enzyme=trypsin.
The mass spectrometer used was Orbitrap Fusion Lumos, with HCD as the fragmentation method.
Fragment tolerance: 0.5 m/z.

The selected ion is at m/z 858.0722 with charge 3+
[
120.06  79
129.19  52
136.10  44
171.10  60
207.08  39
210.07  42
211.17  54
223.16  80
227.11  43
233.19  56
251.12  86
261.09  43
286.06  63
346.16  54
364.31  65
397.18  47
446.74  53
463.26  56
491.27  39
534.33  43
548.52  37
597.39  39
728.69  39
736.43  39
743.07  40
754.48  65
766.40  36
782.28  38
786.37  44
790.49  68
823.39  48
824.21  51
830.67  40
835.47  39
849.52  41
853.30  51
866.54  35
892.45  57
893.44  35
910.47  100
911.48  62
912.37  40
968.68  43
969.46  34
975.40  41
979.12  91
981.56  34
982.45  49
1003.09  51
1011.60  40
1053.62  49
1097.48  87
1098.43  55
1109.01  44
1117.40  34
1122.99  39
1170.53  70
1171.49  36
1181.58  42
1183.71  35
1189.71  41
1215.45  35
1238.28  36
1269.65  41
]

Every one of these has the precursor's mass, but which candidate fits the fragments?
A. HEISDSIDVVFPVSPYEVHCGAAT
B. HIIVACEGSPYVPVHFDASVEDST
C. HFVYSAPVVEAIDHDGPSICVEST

B
A count of matched b and y ions gives 6 for A, 14 for B and 6 for C.

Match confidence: firm, 99%
Labelled peaks:
imm(Y) 136.10
y2 207.08
a2 223.16
b2 251.12
b3 364.31
b4 463.26
b5 534.33
b7 766.40
b8 or y8 823.39
b9-H2O 892.45
b9-H2O iso1 893.44
b9 910.47
b9 iso1 911.48
b18 2+ or y18 2+ 968.68
b11 1170.53
b11 iso1 1171.49
b22 2+ 1183.71
b12 1269.65